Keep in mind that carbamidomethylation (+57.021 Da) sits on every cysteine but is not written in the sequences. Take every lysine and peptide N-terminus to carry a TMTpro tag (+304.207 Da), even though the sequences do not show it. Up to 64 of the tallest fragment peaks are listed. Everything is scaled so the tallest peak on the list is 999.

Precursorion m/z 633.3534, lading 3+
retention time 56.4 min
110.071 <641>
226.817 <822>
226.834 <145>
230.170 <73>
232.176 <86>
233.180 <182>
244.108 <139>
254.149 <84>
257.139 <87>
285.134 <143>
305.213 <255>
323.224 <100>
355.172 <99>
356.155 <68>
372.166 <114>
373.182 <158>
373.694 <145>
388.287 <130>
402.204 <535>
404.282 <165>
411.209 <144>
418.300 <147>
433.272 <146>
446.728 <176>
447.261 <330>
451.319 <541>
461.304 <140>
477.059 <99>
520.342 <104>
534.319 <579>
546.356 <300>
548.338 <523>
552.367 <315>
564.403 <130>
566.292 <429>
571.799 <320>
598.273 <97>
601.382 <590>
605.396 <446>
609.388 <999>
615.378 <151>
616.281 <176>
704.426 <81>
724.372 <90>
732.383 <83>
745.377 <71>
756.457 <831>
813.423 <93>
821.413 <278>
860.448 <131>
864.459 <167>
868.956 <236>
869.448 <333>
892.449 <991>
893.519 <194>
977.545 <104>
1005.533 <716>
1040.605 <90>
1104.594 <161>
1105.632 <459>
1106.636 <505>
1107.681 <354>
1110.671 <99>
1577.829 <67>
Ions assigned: 110.071 -> immonium H | 305.213 -> tag ion | 447.261 -> y(5)^2 | 451.319 -> y(1) | 552.367 -> y(2) | 566.292 -> b(2) | 571.799 -> b(8)^2 | 609.388 -> y(3) | 724.372 -> b(11)^2 | 756.457 -> y(4) | 821.413 -> b(5) | 864.459 -> a(6) | 892.449 -> b(6) | 893.519 -> y(5) | 977.545 -> a(7) | 1005.533 -> b(7)
Proposed sequence: TCPTGAIHFGTK [99%]
Modified residues: only the fixed ones
Elemental formula: C72[13C]14H138N18[15N]4O23S
Intensity explained: 42%
Cleavages seen: 8 of 11
Stretches of unproven order: T1-C2, P3-G5

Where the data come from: Protein cleavage by trypsin. Instrument = Orbitrap Fusion Lumos.